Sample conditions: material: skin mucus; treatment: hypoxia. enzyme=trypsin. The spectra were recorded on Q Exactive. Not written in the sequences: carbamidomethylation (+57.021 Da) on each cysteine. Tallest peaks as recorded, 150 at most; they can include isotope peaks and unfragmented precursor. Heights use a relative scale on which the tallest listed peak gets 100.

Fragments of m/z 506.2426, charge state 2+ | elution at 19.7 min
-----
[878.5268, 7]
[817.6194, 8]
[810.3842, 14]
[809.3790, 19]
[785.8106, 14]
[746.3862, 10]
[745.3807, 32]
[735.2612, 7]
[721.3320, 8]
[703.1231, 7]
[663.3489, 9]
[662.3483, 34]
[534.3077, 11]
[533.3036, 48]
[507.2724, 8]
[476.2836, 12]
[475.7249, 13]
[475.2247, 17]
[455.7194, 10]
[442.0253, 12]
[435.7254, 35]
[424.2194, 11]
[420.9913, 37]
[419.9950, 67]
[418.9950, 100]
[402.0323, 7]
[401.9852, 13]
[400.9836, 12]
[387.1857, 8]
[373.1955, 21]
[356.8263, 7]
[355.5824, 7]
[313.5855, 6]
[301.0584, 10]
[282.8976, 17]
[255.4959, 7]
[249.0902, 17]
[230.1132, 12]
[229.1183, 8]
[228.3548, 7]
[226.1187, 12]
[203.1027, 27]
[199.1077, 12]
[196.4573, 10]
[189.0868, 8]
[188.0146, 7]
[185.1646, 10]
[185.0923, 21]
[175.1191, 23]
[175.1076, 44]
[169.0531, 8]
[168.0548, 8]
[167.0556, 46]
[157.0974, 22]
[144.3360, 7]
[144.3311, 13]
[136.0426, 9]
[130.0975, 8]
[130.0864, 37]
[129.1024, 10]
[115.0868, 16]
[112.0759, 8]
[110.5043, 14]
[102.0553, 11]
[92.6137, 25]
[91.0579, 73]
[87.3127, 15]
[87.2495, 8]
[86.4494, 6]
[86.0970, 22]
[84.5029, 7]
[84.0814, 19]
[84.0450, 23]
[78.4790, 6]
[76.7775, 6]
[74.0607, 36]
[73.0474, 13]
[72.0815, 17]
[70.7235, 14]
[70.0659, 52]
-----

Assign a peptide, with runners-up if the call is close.
TTM[Oxidation]EGTSLR, 0.99

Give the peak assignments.
533.3036 is y5 | 175.1076 is a2 | 74.0607 is a1 | 662.3483 is y6 | 745.3807 is y7-64 | 203.1027 is b2 | 84.0450 is E-18 immonium | 175.1191 is y1 | 86.0970 is L/I immonium | 185.0923 is b2-18 | 809.3790 is y7 | 810.3842 is y7 13C | 476.2836 is y4 | 534.3077 is y5 13C | 102.0553 is E immonium | 746.3862 is y7-64 13C | 455.7194 is y8^2 | 663.3489 is y6 13C

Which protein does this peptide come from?
DNA replication licensing factor MCM6 (MCM6, A0A671TUN1), residues 381 to 389.

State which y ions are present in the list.
y1, y4, y5, y6, y7 and y8.